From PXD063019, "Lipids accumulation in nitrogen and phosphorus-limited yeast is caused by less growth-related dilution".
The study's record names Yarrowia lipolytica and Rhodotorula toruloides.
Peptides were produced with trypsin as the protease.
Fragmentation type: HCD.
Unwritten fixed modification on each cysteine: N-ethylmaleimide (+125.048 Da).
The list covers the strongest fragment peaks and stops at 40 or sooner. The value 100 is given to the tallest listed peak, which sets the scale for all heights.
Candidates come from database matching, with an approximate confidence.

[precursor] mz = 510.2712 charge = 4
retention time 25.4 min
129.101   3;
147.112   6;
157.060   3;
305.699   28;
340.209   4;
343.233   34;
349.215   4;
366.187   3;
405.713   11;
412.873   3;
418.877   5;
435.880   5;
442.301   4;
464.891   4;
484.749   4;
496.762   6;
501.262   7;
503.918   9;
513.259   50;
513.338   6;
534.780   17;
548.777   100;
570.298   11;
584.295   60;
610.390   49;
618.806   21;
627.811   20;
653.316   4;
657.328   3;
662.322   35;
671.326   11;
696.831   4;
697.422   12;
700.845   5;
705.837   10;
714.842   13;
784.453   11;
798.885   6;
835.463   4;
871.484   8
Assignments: y1-H2O at 129.10; y1 at 147.11; y6++ at 305.70; y7-H2O++ at 340.21; y3 at 343.23; y7++ at 349.22; b11+++ at 366.19; b7++ at 405.71; b13+++ at 418.88; y4 at 442.30; b9++ at 484.75; b10++ at 513.26; y5 at 513.34; b11++ at 548.78; b12++ at 584.30; y6 at 610.39; b13-H2O++ at 618.81; b13++ at 627.81; b14-H2O++ at 662.32; b14++ at 671.33; y7 at 697.42; b15-H2O++ at 705.84; b15++ at 714.84; y8 at 784.45; b17++ at 798.89; y9 at 871.48
Candidate: RPRPSTDSAGAASSSPAVPVK
Est. probability: 0.99
PTMs: none
Elemental formula: C85H144N28O30
Calculated monoisotopic mass: 2037.0603 Da
Error: -2.3 ppm
Share of listed intensity explained: 86%
Residues the ladder does not order: R1-D7, S8-A9, P19-V20